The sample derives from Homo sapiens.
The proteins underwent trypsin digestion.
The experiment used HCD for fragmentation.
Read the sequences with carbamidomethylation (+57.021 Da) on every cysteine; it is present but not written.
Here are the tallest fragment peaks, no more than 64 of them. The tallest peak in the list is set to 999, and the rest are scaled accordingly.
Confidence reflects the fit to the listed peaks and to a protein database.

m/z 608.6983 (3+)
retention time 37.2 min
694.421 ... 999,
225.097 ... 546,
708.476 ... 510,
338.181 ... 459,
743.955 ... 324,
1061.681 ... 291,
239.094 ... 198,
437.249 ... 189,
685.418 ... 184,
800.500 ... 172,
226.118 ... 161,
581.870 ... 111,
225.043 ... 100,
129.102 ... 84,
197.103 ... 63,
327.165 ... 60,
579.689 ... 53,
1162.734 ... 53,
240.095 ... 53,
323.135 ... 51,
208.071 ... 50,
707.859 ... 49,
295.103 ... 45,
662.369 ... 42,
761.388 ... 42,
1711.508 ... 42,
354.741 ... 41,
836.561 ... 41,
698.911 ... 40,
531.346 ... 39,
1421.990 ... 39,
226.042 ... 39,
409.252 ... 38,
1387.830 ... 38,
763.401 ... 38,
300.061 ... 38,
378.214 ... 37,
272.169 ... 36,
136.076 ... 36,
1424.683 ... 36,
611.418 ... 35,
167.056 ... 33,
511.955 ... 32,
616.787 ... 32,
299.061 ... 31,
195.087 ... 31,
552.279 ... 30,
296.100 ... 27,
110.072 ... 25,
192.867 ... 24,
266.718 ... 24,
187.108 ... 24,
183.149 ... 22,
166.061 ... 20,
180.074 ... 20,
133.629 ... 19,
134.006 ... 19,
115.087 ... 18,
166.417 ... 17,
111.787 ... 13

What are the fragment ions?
{"imm(H)": 110.07, "a2": 197.10, "b2": 225.10, "int PQ": 226.12, "y2": 272.17, "int PQT": 327.17, "b3": 338.18, "y6++": 354.74, "a4": 409.25, "b4": 437.25, "y9++": 531.35, "int PQTPQ": 552.28, "y15+++": 579.69, "y10++": 581.87, "y5": 611.42, "b6": 662.37, "y12-H2O++": 685.42, "y12++": 694.42, "y6": 708.48, "y13++": 743.96, "b7": 763.40, "y14++": 800.50, "y7": 836.56, "y9": 1061.68, "y10": 1162.73, "y12": 1387.83}

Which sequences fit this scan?
SHLVPQTPQKPLIIPR
Confidence: 0.99
Other contenders: none in contention